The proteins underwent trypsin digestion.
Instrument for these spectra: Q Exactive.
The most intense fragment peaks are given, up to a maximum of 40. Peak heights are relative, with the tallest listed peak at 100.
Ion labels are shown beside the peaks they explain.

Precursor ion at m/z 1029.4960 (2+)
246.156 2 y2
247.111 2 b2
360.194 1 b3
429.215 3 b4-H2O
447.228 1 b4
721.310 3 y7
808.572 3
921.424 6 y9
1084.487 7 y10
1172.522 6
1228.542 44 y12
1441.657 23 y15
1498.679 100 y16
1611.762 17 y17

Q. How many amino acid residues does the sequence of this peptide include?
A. Its length is 21 residues.

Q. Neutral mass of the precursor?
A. Multiplying (m/z − 1.00728) by 2 gives a neutral mass of 2056.977 Da.

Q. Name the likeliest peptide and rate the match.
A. VM[Oxidation]LSLGGGVGSYSLSSADDAR
ID confidence: 99%

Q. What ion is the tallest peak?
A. m/z 1498.679 corresponds to y16, i.e. the last 16 residues (GGGVGSYSLSSADDAR), charge 1+.

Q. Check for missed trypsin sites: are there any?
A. It has none.